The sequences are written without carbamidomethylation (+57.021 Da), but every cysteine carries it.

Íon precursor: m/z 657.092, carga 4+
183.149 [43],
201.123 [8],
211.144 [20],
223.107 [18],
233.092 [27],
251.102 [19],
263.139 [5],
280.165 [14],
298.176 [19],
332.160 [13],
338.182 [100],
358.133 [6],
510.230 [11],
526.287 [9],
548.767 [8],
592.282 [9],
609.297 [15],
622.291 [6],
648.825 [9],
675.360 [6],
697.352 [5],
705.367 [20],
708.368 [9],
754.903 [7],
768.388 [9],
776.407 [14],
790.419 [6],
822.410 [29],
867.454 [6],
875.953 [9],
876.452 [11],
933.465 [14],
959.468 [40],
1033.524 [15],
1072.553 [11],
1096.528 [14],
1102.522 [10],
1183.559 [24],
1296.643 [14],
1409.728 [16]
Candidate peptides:
#1 YSVPLSIDGNAVLLSHHNVVGDYR (99%)
Modifications: none
Theoretical neutral mass: 2624.3347 Da
Share of listed intensity explained: 89%
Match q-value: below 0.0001
Species: Ovis aries
Measured neutral mass: 2624.339 Da
Identified fragments: 183.15 = PL-CO internal, 201.12 = LS internal, 211.14 = PL internal, 223.11 = a2, 233.09 = b2-H2O, 251.10 = b2, 280.17 = PLS-H2O internal, 298.18 = PLS internal, 332.16 = b3-H2O, 338.18 = y2, 358.13 = DGNA internal, 510.23 = y4, 526.29 = PLSID internal, 548.77 = y9++, 592.28 = y10++, 609.30 = y5, 648.83 = y11++, 705.37 = y12++, 708.37 = y6, 754.90 = y13++, 790.42 = y14++, 822.41 = y7, 875.95 = y16++, 876.45 = y16++ 13C, 933.47 = y17++, 959.47 = y8, 1033.52 = y19++, 1096.53 = y9, 1183.56 = y10, 1296.64 = y11, 1409.73 = y12

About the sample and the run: Sample origin: Ovis aries. Experimental condition: strain: hair sheep. Proteins were cut into peptides with trypsin. Mass spectrometer used: Q Exactive Plus.